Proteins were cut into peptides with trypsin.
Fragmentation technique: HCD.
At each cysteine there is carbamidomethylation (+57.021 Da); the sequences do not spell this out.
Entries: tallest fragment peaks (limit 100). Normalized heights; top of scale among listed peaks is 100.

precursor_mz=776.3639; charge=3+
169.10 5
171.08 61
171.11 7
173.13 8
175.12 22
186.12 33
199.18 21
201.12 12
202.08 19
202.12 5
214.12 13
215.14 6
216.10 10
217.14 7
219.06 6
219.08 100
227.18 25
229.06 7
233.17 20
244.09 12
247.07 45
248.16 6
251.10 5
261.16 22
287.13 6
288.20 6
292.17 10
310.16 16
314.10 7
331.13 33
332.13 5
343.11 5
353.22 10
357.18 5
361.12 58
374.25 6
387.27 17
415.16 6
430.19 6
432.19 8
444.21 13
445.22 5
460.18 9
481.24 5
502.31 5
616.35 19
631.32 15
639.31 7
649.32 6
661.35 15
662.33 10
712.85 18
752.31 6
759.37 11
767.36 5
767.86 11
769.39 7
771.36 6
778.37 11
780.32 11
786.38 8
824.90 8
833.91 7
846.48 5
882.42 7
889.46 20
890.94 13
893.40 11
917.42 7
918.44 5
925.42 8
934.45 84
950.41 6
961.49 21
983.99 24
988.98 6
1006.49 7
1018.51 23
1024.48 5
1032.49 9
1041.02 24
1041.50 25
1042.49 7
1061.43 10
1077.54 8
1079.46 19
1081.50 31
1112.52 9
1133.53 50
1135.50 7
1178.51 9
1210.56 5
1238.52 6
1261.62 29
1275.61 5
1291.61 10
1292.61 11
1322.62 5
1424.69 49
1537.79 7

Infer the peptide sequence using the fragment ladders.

Precursor: m/z 776.3639; charge: 3+; neutral mass: 2326.070 Da.

y ladder, read from the C-terminal end, beginning with water plus a proton (19.018):
y1 175.12: +156.10 = R
y2 288.20: +113.08 = L/I
y3 387.27: +99.07 = V
y4 502.31: +115.04 = D
y5 616.35: +114.04 = N
y7 889.46: +273.11 = a gap (could be C(+57.02) + L/I, or S + W, in either order)
y8 1018.51: +129.05 = E
y9 1133.53: +115.02 = D
y10 1261.62: +128.09 = K
y11 1424.69: +163.07 = Y
y12 1537.79: +113.10 = L/I
The gap from the last y ion to the whole peptide (MH+) is 789.29, which corresponds to residues not identified by this step

b-ion ladder, read starting at the N-terminus, from a single proton (1.007):
b2 247.07: +246.06 = a gap (could be D + M, in either order)
b3 361.12: +114.05 = N
b4 460.18: +99.06 = V

Joining the ladders at b 460.18 and y 1537.79: 330.11 = residues not identified by this step

From these steps alone: (246.06 Da)NV(330.11 Da)LYKDE(273.11 Da)NDVLR. L stands for leucine or isoleucine, which have the same mass.

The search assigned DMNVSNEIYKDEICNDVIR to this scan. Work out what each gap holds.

246.06 Da is DM, whose residues add up to 246.067.
330.11 Da is SNE, whose residues add up to 330.118.
273.11 Da is IC[Carbamidomethyl], whose residues add up to 273.115.
Calculated mass 2326.057 Da; observed 2326.070 Da.

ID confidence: 0.99
Fragment matches: y1 175.12 | internal-NV-28 186.12 | internal-SN 202.08 | internal-NV 214.12 | internal-NE-28 216.10 | a2 219.08 | b2-18 229.06 | internal-NE 244.09 | b2 247.07 | y2 288.20 | internal-YK 292.17 | internal-SNE 331.13 | b3-18 343.11 | internal-NEI 357.18 | b3 361.12 | y3 387.27 | internal-VSNE 430.19 | a4 432.19 | internal-SNEI 444.21 | b4 460.18 | y4 502.31 | y5 616.35 | y10^2+ 631.32 | y11^2+ 712.85 | b13-18^2+ 767.36 | y12^2+ 769.39 | y13-18^2+ 824.90 | y13^2+ 833.91 | y14-17^2+ 882.42 | y7 889.46 | y14^2+ 890.94 | y15-18^2+ 925.42 | y15^2+ 934.45 | y16^2+ 983.99 | y8 1018.51 | y17-17^2+ 1032.49 | y17^2+ 1041.02 | y9 1133.53 | y10 1261.62 | y11 1424.69 | y12 1537.79
Looks chimeric with: FISQALLSGCDDVK, charge 2, m/z 776.89; its peaks: b2 261.16 | y7 780.32 | y8 893.40 | y9 1006.49 | b10 1077.54